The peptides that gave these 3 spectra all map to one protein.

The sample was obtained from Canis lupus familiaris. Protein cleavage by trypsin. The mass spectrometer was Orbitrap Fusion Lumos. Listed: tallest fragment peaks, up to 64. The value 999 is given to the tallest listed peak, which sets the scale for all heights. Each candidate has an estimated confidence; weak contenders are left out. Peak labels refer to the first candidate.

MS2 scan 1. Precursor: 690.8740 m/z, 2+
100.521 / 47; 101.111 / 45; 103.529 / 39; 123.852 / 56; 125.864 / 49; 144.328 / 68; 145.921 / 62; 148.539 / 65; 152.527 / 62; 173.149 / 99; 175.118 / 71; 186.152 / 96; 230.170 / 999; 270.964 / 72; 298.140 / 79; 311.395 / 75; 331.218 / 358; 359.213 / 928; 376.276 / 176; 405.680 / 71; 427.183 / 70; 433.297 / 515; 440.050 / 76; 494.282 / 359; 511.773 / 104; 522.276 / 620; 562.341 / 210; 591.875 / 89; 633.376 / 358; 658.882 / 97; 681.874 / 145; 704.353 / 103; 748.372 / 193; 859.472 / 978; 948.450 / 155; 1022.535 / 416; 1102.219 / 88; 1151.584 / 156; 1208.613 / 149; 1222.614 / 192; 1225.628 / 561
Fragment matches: 376.276: y_1, 433.297: y_2, 562.341: y_3, 633.376: y_4, 859.472: y_6, 1022.535: y_7, 511.773: y_7++, 359.213: b_1, 522.276: b_2, 748.372: b_4, 948.450: b_6, 331.218: a_1, 494.282: a_2, 681.874: precursor-H2O++, 298.140: PEA internal, 427.183: PEAE internal, 230.170: intact tag
Assignment: (tmt)-EYPEAEGK(tmt)
Confidence in the match: confident
Competing matches: none close

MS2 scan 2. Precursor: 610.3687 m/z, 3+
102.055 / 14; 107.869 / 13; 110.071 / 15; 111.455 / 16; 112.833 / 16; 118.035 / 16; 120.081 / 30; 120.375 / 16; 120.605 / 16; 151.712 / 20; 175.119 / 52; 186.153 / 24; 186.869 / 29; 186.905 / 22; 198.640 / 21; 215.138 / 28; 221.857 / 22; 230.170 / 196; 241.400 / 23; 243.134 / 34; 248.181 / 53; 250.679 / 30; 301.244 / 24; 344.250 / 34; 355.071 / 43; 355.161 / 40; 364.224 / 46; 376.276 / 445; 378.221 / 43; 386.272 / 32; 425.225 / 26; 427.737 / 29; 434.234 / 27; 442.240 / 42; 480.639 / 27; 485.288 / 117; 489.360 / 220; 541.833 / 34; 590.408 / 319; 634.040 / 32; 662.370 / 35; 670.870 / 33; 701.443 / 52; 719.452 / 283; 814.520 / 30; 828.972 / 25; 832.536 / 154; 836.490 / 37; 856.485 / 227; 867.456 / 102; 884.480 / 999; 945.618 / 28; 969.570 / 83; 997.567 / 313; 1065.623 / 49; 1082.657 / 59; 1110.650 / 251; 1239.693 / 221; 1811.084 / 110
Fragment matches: 376.276: y_1, 489.360: y_2, 590.408: y_3, 719.452: y_4, 832.536: y_5, 945.618: y_6, 386.272: b_1, 378.221: b_5++, 884.480: b_6, 997.567: b_7, 1110.650: b_8, 1239.693: b_9, 670.870: b_10++, 701.443: y_4-H2O, 814.520: y_5-H2O, 867.456: b_6-NH3, 434.234: b_6-NH3++, 856.485: a_6, 969.570: a_7, 1082.657: a_8, 215.138: TL internal, 243.134: EI internal, 102.055: immonium E, 230.170: intact tag
Assignment: (tmt)-RPNASEILETLK(tmt)
Confidence in the match: confident
Competing matches: none close

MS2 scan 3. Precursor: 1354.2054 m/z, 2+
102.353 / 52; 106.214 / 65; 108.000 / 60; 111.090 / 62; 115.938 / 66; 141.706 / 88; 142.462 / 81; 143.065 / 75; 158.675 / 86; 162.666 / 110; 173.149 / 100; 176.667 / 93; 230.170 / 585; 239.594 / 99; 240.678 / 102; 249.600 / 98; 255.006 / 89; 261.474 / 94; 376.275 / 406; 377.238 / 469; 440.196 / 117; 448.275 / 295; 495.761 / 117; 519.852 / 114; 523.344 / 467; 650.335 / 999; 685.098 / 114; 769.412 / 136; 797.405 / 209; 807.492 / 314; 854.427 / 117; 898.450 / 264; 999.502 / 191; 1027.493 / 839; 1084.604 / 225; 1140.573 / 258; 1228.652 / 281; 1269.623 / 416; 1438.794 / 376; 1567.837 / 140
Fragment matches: 376.275: y_1, 523.344: y_2, 807.492: y_5, 1084.604: y_8, 1228.652: y_10, 1438.794: y_12, 1567.837: y_13, 377.238: b_1, 448.275: b_2, 650.335: b_4, 797.405: b_5, 898.450: b_6, 1027.493: b_7, 1140.573: b_8, 1269.623: b_9, 769.412: a_5, 999.502: a_7, 230.170: intact tag
Assignment: (tmt)-FASDFTEIEPIGSGGYGQVFK(tmt)
Confidence in the match: confident
Competing matches: none close

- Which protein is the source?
  Interferon-induced, double-stranded RNA-activated protein kinase (EIF2AK2, A0A8C0TR41).

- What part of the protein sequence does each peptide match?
  EYPEAEGK (51-58), FASDFTEIEPIGSGGYGQVFK (259-279), RPNASEILETLK (508-519).

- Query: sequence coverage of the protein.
  8% of the protein: 41 of 532 residues.